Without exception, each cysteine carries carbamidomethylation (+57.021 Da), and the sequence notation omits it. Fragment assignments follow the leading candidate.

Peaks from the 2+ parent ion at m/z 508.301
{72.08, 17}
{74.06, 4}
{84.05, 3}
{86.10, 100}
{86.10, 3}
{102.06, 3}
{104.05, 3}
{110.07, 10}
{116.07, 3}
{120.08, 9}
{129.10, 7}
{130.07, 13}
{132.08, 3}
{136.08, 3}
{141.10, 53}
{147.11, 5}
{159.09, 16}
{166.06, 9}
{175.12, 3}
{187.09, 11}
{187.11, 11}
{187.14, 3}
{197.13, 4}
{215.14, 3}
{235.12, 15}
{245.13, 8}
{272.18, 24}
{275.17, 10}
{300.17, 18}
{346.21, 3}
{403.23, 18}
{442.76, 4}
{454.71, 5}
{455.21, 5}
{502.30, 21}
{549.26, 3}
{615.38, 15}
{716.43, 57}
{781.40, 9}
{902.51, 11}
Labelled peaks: [(147.11, "y1"), (275.17, "y3"), (346.21, "y4"), (403.23, "y5"), (502.30, "y6"), (615.38, "y7"), (716.43, "y8"), (902.51, "y9"), (300.17, "b2"), (129.10, "y1-H2O"), (442.76, "y9-H2O 2+"), (272.18, "a2"), (187.14, "int(TL-CO)"), (197.13, "int(TL-H2O)"), (215.14, "int(TL)"), (72.08, "Imm-V"), (74.06, "Imm-T"), (86.10, "Imm-L/I"), (159.09, "Imm-W")]
First choice: IWTLVGAGAK
Confidence in the match: 99%
Competing matches: -
PTMs: none | Calculated mass: 1014.5862 Da | Bonds covered: 8 of 9 | Protein: Sulfide:quinone oxidoreductase, mitochondrial (SQOR, Q9Y6N5) | Residues: 85-94 | Taxon: Homo sapiens | Measured neutral mass: 1014.587 Da

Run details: The sample was taken from Homo sapiens. Sample details: run type: fraction series; strain: Hep3B; material: cells; health: hepatocellular carcinoma; method: Q Exactive, data-dependent LC-MS/MS; fraction: fraction 20. Fragmentation technique: HCD.